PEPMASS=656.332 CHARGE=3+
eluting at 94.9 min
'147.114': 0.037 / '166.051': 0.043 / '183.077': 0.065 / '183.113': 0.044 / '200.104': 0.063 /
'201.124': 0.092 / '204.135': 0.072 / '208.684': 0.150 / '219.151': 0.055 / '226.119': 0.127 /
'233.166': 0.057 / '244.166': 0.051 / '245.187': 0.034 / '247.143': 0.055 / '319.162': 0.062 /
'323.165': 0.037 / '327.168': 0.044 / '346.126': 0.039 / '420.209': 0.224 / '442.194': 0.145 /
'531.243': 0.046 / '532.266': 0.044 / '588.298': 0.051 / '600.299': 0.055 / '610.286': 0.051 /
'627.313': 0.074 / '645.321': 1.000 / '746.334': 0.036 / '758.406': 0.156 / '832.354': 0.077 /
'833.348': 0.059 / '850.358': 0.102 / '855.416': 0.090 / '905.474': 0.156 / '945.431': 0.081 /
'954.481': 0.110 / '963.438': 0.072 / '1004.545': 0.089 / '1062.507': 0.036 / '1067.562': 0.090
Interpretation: AQGFTEDTIVFLPQTD[Carbamidomethyl]K (possible, 45%); else AQGFTEDTIVFLPQTDK[Carbamidomethyl] (unlikely, 30%); else something else (unlikely, 25%)
Neutral mass: 1965.974 Da
Peak identities, taking the likeliest candidate:
645.321 → y(5)
420.209 → y(3)
758.406 → y(6)
905.474 → y(7)
226.119 → int(PQ)
850.358 → b(8)
1004.545 → y(8)
945.431 → b(9)-18
832.354 → b(8)-18
627.313 → y(5)-18
963.438 → b(9)
183.077 → b(2)-17
200.104 → b(2)
319.162 → y(2)
219.151 → int(VF-28)
247.143 → int(VF)
531.243 → y(4)-17
327.168 → int(PQT)
346.126 → int(TED)
147.114 → y(1)
323.165 → y(5)^2+
1062.507 → b(10)

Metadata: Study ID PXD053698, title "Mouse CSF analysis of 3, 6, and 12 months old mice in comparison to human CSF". The study covers Homo sapiens and Mus musculus. Recorded for this sample: clinical group: no history of neurological disease; material: cerebrospinal fluid. The protease used was trypsin. Instrument: Q Exactive, HCD.